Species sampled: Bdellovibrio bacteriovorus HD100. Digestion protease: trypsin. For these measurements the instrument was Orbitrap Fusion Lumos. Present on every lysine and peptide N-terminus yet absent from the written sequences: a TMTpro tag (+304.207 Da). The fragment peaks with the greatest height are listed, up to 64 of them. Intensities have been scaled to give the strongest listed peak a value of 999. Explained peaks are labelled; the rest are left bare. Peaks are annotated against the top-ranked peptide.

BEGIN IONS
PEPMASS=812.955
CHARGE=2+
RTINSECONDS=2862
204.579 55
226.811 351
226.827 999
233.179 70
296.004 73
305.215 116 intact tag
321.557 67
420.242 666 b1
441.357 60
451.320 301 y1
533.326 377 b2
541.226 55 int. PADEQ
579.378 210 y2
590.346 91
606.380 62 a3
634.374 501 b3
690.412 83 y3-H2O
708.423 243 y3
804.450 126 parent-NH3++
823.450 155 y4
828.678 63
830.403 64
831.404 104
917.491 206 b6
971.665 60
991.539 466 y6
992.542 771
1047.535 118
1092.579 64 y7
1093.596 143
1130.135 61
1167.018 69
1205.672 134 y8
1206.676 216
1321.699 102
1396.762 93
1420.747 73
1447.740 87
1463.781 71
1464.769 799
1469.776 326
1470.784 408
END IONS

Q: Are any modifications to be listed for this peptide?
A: None.

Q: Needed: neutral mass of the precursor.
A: Result 1623.895 Da; calc: (m/z − 1.00728) × 2.

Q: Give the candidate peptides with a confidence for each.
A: {"DLTPADEQK": "99%"}

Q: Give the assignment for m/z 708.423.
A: The peak at m/z 708.423 comes from y3, that is, the last 3 residues (EQK), charge 1+.